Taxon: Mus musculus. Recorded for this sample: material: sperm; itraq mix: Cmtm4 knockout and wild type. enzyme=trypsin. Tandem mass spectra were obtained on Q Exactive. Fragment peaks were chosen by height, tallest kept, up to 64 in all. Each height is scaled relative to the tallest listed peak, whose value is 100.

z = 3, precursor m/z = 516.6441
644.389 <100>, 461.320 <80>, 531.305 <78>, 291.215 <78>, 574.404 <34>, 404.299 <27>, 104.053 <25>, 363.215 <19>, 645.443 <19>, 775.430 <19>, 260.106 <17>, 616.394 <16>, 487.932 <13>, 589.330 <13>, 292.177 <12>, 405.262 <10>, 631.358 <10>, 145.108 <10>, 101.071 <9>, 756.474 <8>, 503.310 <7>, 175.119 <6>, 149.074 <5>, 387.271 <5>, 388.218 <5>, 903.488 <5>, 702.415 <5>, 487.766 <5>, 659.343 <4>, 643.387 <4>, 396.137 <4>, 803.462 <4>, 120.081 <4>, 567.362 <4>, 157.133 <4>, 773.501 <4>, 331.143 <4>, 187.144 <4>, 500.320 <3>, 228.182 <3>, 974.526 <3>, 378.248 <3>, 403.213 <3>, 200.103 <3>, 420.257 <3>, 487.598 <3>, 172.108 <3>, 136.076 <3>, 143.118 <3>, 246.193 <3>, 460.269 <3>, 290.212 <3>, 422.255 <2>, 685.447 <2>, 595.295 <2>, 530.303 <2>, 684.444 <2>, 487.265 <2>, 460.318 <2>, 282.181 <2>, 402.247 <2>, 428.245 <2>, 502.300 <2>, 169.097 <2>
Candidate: [iTRAQ4plex]-FAPAIMQALGIK[iTRAQ4plex], 0.99
Precursor error: -2.9 ppm | Backbone bonds with an ion: 11 of 11 | Taxon: Mus musculus | Neutral mass: 1546.910 Da | Residues the ladder does not order: none
Peak annotations: 101.07 immonium Q; 104.05 immonium M; 120.08 immonium F; 145.11 cleaved tag; 169.10 internal-AP; 172.11 internal-QA-CO; 200.10 internal-QA; 260.11 internal-MQ; 282.18 internal-PAI; 291.22 y1; 292.18 b1; 331.14 internal-MQA; 363.22 b2; 387.27 y2-NH3; 404.30 y2; 460.27 b3; 461.32 y3; 503.31 a4; 531.31 b4; 574.40 y4; 616.39 a5; 644.39 b5; 645.44 y5; 756.47 y6-NH3; 773.50 y6; 775.43 b6; 903.49 b7; 974.53 b8